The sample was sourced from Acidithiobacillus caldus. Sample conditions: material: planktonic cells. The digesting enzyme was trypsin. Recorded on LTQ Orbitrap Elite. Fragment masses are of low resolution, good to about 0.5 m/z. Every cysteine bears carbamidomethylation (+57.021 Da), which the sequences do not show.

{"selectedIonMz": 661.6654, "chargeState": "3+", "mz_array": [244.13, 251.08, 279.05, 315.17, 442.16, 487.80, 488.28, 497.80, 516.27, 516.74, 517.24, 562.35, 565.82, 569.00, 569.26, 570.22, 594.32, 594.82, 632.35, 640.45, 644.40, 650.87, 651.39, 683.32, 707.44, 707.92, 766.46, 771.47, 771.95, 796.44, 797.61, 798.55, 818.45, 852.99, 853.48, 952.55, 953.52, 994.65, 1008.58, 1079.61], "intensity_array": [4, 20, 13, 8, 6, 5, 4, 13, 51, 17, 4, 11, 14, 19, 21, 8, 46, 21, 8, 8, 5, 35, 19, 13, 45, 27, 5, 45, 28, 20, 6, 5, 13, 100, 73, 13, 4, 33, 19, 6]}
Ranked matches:
1. DYYQILGVGRDADADAIK | 0.99
Mods: none | Formula: C87H135N23O30 | Precursor error: -0.1 ppm | Matched intensity: 68% | Backbone bonds with an ion: 10 of 17 | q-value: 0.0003 | Organism: Acidithiobacillus caldus | Measured neutral mass: 1981.974 Da
Peak annotations:
632.35  y6
818.45  y8
487.80  y9 2+
516.27  y10 2+
565.82  y11 2+
594.32  y12 2+
650.87  y13 2+
707.44  y14 2+
771.47  y15 2+
852.99  y16 2+
569.26  y16 3+
279.05  b2
442.16  b3
683.32  b5
796.44  b6
853.48  b7
952.55  b8
251.08  a2
797.61  b6 isotope
953.52  b8 isotope